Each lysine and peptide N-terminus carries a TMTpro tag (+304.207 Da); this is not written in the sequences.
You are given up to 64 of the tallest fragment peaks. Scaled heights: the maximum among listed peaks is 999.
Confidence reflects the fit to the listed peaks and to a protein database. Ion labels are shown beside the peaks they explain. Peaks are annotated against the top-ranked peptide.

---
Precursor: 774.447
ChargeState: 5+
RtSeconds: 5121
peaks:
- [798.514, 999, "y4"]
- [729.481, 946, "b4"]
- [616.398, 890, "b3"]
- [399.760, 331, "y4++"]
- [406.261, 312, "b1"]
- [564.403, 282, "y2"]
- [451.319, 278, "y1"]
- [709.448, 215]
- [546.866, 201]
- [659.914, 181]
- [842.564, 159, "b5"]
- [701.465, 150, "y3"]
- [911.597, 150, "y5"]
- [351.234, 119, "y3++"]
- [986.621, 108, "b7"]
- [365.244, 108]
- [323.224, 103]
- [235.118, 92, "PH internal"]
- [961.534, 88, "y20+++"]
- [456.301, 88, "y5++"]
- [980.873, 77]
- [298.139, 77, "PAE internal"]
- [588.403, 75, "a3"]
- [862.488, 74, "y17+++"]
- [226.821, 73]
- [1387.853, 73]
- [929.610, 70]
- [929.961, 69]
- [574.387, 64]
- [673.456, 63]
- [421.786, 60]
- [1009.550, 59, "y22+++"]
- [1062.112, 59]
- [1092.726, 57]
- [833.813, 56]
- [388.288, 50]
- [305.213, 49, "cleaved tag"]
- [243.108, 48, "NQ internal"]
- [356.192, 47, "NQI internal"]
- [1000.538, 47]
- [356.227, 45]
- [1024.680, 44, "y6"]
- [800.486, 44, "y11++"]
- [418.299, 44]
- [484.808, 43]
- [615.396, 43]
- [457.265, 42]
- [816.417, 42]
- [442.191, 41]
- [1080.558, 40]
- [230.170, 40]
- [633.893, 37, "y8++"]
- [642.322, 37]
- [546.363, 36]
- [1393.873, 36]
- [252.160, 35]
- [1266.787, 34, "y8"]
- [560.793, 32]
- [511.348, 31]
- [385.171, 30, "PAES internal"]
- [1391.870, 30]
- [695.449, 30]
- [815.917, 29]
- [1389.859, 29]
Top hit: TPLIISGPAESSTDKYYAVNQIIPHLK (99%)
Mods: only the fixed ones
Formula: C159[13C]21H290N36[15N]6O50
Theoretical neutral mass: 3867.1968 Da
Bonds covered: 14 of 26
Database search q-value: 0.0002
Precursor neutral mass: 3867.199 Da

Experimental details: The sample comes from Bdellovibrio bacteriovorus HD100. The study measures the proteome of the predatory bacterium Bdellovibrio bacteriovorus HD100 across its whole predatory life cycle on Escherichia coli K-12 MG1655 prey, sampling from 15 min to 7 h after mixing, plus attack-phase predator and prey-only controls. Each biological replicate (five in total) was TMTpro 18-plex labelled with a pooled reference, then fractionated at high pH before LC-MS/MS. Sample details: strain: HD100 and K-12 MG1655; material: cell pellet; genotype: wild type; medium: Ca/HEPES buffer. Protease for the digest: trypsin. Acquisition instrument: Orbitrap Fusion Lumos.